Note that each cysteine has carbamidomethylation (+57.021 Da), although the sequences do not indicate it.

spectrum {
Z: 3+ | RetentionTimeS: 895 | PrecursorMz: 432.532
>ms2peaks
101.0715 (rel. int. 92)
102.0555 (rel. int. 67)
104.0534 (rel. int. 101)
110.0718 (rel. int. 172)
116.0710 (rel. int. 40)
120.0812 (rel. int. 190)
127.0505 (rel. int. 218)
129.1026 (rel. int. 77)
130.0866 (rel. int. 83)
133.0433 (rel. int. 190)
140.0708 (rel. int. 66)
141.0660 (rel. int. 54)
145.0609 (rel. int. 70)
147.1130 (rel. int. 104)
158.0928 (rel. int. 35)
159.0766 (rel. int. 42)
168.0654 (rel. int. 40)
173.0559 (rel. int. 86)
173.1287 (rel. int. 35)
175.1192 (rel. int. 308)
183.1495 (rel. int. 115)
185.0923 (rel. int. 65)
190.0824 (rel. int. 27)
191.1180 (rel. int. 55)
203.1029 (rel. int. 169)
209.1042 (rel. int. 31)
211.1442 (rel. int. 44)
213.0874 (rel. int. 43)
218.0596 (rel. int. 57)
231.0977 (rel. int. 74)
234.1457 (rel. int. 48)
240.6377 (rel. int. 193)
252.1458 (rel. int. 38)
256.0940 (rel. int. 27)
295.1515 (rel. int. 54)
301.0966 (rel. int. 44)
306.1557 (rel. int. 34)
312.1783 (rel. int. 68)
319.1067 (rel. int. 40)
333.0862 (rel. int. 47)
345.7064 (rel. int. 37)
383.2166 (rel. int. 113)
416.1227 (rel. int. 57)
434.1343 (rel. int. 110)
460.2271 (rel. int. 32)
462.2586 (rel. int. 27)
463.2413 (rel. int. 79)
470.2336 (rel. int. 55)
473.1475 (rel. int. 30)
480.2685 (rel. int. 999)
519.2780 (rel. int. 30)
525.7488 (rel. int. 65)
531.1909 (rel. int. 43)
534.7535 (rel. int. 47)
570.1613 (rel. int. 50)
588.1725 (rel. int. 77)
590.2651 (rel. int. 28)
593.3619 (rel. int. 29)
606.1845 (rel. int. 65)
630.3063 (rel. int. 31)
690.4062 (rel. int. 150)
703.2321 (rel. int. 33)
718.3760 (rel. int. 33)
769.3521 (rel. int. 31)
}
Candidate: GDCGTDPLPAHR - very high
Modifications: only the fixed ones
Chemical formula: C52H82N18O19S
Calculated mass: 1294.5724 Da
Intensity explained: 63%
Backbone bonds with an ion: 8 of 11
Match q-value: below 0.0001
Precursor neutral mass: 1294.574 Da
Matched peaks: imm(H) (110.0718) | imm(C(cam)) (133.0433) | int GT-H2O (141.0660) | a2 (145.0609) | y1-NH3 (158.0928) | int GT (159.0766) | b2 (173.0559) | y1 (175.1192) | int PL-CO (183.1495) | int DP-CO (185.0923) | int AH (209.1042) | int PL (211.1442) | int DP (213.0874) | int CG (218.0596) | y4(2+) (240.6377) | y2-NH3 (295.1515) | int CGT-H2O (301.0966) | int PAH (306.1557) | y2 (312.1783) | int CGT (319.1067) | b3 (333.0862) | y6(2+) (345.7064) | y3 (383.2166) | int DCGT (434.1343) | y4-H2O (462.2586) | y4-NH3 (463.2413) | b5-H2O (473.1475) | y4 (480.2685) | b6-H2O (588.1725) | b6 (606.1845) | y6 (690.4062) | b7 (703.2321)

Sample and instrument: Digested with trypsin. The technique used to fragment the peptides was HCD.